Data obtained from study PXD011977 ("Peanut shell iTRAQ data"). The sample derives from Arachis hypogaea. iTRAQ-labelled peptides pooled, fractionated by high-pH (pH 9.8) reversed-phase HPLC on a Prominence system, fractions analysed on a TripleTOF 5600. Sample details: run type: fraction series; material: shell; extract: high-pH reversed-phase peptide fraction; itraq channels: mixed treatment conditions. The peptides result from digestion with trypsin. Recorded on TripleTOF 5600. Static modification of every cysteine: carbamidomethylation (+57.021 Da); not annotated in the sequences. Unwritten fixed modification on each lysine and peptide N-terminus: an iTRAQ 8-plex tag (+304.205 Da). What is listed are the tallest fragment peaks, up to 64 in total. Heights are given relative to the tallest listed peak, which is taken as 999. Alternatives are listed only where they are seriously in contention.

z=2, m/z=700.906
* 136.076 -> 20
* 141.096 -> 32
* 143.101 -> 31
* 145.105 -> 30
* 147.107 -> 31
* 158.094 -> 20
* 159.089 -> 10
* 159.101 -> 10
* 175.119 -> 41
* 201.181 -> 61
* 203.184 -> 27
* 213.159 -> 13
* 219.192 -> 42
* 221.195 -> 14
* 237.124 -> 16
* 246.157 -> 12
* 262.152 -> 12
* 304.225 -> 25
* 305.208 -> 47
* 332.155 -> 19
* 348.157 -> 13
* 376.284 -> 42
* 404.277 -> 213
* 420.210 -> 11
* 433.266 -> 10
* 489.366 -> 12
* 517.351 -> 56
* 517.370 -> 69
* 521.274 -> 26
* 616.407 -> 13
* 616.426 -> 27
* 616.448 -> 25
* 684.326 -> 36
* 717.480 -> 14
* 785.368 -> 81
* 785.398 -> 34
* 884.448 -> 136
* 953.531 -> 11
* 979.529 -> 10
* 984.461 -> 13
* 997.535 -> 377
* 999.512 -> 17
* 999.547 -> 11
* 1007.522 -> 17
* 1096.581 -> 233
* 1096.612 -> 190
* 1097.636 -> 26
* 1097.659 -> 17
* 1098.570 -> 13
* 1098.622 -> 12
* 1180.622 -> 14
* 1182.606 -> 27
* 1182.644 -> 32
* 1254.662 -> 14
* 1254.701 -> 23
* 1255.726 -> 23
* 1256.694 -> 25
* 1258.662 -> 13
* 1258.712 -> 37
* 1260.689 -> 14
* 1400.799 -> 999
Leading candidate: VLVTYTASSR
Posterior probability: 0.99
Other candidates: none
Modified residues: only the fixed ones | Theoretical neutral mass: 1399.7978 Da | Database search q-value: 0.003 | Measured neutral mass: 1399.797 Da | Termini: one end was not made by the enzyme
Annotated peaks:
* 136.076 -> 20 imm. Y
* 141.096 -> 32 n/a
* 143.101 -> 31 n/a
* 145.105 -> 30 n/a
* 147.107 -> 31 n/a
* 158.094 -> 20 y(1)-NH3
* 159.089 -> 10 n/a
* 159.101 -> 10 n/a
* 175.119 -> 41 y(1)
* 201.181 -> 61 n/a
* 203.184 -> 27 n/a
* 213.159 -> 13 n/a
* 219.192 -> 42 n/a
* 221.195 -> 14 n/a
* 237.124 -> 16 n/a
* 246.157 -> 12 n/a
* 262.152 -> 12 y(2)
* 304.225 -> 25 n/a
* 305.208 -> 47 n/a
* 332.155 -> 19 y(3)-NH3
* 348.157 -> 13 n/a
* 376.284 -> 42 a(1)
* 404.277 -> 213 b(1)
* 420.210 -> 11 n/a
* 433.266 -> 10 n/a
* 489.366 -> 12 a(2)
* 517.351 -> 56 n/a
* 517.370 -> 69 b(2)
* 521.274 -> 26 y(5)
* 616.407 -> 13 n/a
* 616.426 -> 27 b(3)
* 616.448 -> 25 n/a
* 684.326 -> 36 y(6)
* 717.480 -> 14 b(4)
* 785.368 -> 81 y(7)
* 785.398 -> 34 n/a
* 884.448 -> 136 y(8)
* 953.531 -> 11 n/a
* 979.529 -> 10 y(9)-H2O
* 984.461 -> 13 n/a
* 997.535 -> 377 y(9)
* 999.512 -> 17 n/a
* 999.547 -> 11 n/a
* 1007.522 -> 17 n/a
* 1096.581 -> 233 n/a
* 1096.612 -> 190 n/a
* 1097.636 -> 26 n/a
* 1097.659 -> 17 n/a
* 1098.570 -> 13 n/a
* 1098.622 -> 12 n/a
* 1180.622 -> 14 n/a
* 1182.606 -> 27 n/a
* 1182.644 -> 32 n/a
* 1254.662 -> 14 n/a
* 1254.701 -> 23 n/a
* 1255.726 -> 23 n/a
* 1256.694 -> 25 n/a
* 1258.662 -> 13 n/a
* 1258.712 -> 37 n/a
* 1260.689 -> 14 n/a
* 1400.799 -> 999 prec